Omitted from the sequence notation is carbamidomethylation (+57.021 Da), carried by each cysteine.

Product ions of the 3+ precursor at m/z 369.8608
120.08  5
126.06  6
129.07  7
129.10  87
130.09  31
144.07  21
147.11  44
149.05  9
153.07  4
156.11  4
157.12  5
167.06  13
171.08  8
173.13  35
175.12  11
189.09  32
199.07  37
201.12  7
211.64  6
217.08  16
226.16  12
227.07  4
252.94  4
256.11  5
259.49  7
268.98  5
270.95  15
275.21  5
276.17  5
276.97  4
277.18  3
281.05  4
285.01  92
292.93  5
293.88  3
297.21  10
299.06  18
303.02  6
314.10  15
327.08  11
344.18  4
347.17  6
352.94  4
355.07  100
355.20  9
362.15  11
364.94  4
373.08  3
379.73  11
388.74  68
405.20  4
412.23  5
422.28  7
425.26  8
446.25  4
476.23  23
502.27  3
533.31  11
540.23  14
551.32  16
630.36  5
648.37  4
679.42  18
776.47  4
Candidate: DTDPKEFKK, confident, 99%
Elemental formula: C49H78N12O17 | Error: -0.2 ppm | Matched intensity: 47% | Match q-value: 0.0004
Assigned peaks:
immonium F	120.08
y1-H2O	129.10
y1-NH3	130.09
y1	147.11
a2	189.09
b2-H2O	199.07
y3++	211.64
b2	217.08
y6+++	259.49
y2	275.21
b3-H2O	314.10
int PKE	355.20
y6-H2O++	379.73
y6++	388.74
y3	422.28
y7++	446.25
y4-H2O	533.31
b5-NH3	540.23
y4	551.32
int PKEFK	630.36
y5	679.42
y6	776.47

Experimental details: Proteins were digested with trypsin. The spectra were recorded on Q Exactive HF.